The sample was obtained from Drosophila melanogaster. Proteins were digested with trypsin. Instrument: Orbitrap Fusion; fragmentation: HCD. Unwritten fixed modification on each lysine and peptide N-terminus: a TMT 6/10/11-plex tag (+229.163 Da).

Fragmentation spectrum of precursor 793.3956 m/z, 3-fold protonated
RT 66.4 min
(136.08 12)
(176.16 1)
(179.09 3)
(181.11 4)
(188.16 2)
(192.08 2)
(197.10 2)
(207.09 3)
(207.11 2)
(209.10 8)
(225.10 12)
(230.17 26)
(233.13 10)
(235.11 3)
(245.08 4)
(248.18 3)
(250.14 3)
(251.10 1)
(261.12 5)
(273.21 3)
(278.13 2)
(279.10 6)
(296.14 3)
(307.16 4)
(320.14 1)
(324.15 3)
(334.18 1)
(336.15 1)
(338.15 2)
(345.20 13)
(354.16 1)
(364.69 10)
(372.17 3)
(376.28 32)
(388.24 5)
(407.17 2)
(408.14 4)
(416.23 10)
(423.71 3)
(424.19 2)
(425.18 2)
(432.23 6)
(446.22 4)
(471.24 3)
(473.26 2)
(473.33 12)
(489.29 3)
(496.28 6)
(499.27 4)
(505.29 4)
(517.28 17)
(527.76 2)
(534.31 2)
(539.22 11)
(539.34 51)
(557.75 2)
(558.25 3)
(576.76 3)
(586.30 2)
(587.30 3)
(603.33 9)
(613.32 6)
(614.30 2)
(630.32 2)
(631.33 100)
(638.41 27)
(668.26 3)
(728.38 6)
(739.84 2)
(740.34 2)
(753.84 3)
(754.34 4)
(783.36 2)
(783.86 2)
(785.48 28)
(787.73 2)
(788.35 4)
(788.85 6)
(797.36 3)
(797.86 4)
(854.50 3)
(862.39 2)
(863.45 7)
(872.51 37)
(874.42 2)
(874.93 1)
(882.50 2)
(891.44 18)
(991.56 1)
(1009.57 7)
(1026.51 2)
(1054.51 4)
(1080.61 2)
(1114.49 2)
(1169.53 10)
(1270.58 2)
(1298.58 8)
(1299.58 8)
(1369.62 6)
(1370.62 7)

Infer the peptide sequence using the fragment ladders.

The neutral mass is 2377.165 Da for the 3+ precursor at m/z 793.3956.

The y-ion series, read from the C-terminus, with a start of 19.018 (water plus a proton):
y1 376.28: +357.26 = K(+229.16)
y2 539.34: +163.06 = Y
y3 638.41: +99.07 = V
y4 785.48: +147.07 = F
y5 872.51: +87.03 = S
y6 1009.57: +137.06 = H
y7 1080.61: +71.04 = A
Delta (MH+ - last y): 1297.56 = a gap (residues unknown)

b ions: N-terminus first, starting mass one proton (1.007):
b1 345.20: +344.19 = D with the terminal +229.16
b2 416.23: +71.03 = A
b3 517.28: +101.05 = T
b4 631.33: +114.05 = N
b5 728.38: +97.05 = P
b6 891.44: +163.06 = Y
b7 1054.51: +163.07 = Y
b8 1169.53: +115.02 = D
b9 1298.58: +129.05 = E
b10 1369.62: +71.04 = A

DATNPYYDEAHSFVYK, calculated mass 2377.163 Da, is the peptide that was matched.

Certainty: 99%
Peak identities:
- 376.28: y1
- 539.34: y2
- 638.41: y3
- 785.48: y4
- 872.51: y5
- 1009.57: y6
- 505.29: y6(2+)
- 1080.61: y7
- 345.20: b1
- 416.23: b2
- 517.28: b3
- 631.33: b4
- 728.38: b5
- 891.44: b6
- 1054.51: b7
- 1169.53: b8
- 1298.58: b9
- 1369.62: b10
- 753.84: b11(2+)
- 797.36: b12(2+)
- 854.50: y5-H2O
- 991.56: y6-H2O
- 496.28: y6-H2O(2+)
- 499.27: b3-H2O
- 613.32: b4-H2O
- 614.30: b4-NH3
- 788.35: b12-H2O(2+)
- 388.24: a2
- 489.29: a3
- 603.33: a4
- 863.45: a6
- 1026.51: a7
- 1270.58: a9
- 787.73: precursor-NH3(3+)
- 181.11: internal-AH-CO
- 197.10: internal-HS-CO
- 207.09: internal-HS-H2O
- 207.11: internal-SF-CO
- 209.10: internal-AH
- 225.10: internal-HS
- 233.13: internal-PY-CO
- 235.11: internal-SF
- 245.08: internal-DE
- 251.10: internal-YD-CO
- 261.12: internal-PY
- 278.13: internal-AHS-H2O
- 279.10: internal-YD
- 296.14: internal-AHS
- 320.14: internal-EAH-H2O
- 334.18: internal-SFV
- 338.15: internal-EAH
- 354.16: internal-HSF-H2O
- 372.17: internal-HSF
- 408.14: internal-YDE
- 424.19: internal-PYY
- 425.18: internal-EAHS
- 471.24: internal-HSFV
- 539.22: internal-PYYD
- 668.26: internal-PYYDE
- 136.08: immonium Y
- 230.17: cleaved tag
- 754.34: b11(2+)+i
- 788.85: b12-H2O(2+)+i
- 797.86: b12(2+)+i
- 1299.58: b9+i
- 1370.62: b10+i